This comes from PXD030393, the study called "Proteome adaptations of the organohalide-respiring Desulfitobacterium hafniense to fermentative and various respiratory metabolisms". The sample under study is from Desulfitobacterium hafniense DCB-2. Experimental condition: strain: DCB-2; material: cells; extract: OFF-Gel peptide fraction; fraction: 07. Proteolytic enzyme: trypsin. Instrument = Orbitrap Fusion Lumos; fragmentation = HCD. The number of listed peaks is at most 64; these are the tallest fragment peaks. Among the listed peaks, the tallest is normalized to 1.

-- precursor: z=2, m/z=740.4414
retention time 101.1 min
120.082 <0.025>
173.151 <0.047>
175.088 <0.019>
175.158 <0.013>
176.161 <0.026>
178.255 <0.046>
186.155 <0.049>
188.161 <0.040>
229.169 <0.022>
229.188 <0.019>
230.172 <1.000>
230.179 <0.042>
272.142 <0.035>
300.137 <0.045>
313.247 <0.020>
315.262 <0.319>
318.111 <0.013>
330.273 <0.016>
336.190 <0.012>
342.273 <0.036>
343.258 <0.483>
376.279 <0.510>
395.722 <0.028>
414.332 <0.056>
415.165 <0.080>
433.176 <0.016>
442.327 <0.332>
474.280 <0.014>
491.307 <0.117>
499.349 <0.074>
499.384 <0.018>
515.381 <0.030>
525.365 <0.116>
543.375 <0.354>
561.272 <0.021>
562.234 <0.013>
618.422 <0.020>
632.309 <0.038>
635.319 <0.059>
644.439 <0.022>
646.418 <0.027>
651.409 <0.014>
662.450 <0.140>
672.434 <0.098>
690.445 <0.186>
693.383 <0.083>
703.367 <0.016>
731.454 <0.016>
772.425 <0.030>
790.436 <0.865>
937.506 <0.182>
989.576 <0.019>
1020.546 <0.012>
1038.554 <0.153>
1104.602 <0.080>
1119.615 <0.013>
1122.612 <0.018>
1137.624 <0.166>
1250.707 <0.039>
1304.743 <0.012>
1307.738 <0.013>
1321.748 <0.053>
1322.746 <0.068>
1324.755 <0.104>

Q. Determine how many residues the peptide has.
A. The peptide is 8 residues long.

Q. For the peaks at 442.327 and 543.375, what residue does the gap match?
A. Subtraction gives 101.048, which matches the residue mass of threonine (T) (101.048).

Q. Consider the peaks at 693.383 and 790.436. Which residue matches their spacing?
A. The spacing of 97.053 matches proline (P), whose residue mass is 97.053.

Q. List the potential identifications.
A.
1. [TMT6plex]-IVTFPW[Oxidation]DK[TMT6plex] - 90%

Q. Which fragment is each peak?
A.
230.172,whole tag
790.436,y4
376.279,y1
343.258,b1
543.375,b3
442.327,b2
315.262,a1
690.445,b4
937.506,y5
1137.624,y7
1038.554,y6
662.450,a4
491.307,y2
525.365,b3-H2O
672.434,b4-H2O
693.383,y3
415.165,internal-PW[Oxidation]D
1104.602,b7
414.332,a2
300.137,internal-PW[Oxidation]
272.142,internal-PW[Oxidation]-CO
515.381,a3
772.425,y4-H2O
395.722,y4(2+)
120.082,Imm-F
989.576,b6
474.280,y2-NH3
1119.615,y7-H2O
318.111,internal-W[Oxidation]D
562.234,internal-FPW[Oxidation]D
1020.546,y6-H2O